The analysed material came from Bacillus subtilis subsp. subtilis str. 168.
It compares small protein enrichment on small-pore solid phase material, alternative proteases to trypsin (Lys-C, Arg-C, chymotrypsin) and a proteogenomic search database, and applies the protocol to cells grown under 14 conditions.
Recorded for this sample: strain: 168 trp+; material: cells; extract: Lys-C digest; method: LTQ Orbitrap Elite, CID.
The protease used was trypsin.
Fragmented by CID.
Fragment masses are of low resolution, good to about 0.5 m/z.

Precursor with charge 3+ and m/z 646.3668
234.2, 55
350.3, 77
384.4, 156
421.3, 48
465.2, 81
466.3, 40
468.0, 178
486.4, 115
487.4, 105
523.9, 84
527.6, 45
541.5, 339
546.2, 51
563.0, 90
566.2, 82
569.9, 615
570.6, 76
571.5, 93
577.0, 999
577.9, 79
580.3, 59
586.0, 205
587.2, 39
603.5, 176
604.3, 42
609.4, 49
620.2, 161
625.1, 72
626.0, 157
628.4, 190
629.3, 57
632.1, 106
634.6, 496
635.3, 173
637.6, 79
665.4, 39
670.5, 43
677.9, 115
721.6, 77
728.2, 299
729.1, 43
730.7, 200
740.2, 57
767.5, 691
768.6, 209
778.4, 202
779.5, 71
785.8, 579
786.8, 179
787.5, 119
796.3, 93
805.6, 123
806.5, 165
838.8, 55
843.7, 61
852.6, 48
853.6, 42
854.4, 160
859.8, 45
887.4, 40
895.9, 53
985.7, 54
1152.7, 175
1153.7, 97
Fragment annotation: [(577.0, "b10-H2O^2"), (767.5, "y7"), (569.9, "y15^3"), (785.8, "y14^2"), (634.6, "b11^2"), (541.5, "b9-H2O^2"), (728.2, "y13^2"), (768.6, "y7 iso1"), (586.0, "b10^2"), (778.4, "b7-H2O"), (628.4, "y11^2"), (468.0, "b8-H2O^2"), (603.5, "y16^3"), (854.4, "y15^2"), (384.4, "y7^2"), (677.9, "y12^2"), (796.3, "b7 or b14^2"), (571.5, "y10^2"), (566.2, "b5-H2O"), (465.2, "b4-H2O"), (350.3, "b3-H2O"), (779.5, "b7-H2O iso1"), (234.2, "y2"), (985.7, "y9"), (852.6, "b15^2"), (670.5, "y6"), (665.4, "b6-H2O")]
Match: ETHDTVIRFAPPLIISK (very high)
Monoisotopic mass: 1936.0782 Da
Explained intensity: 66%
Backbone bonds with an ion: 11 of 16
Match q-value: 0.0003
Protein: Ornithine aminotransferase (rocD, P38021)
Neutral mass: 1936.079 Da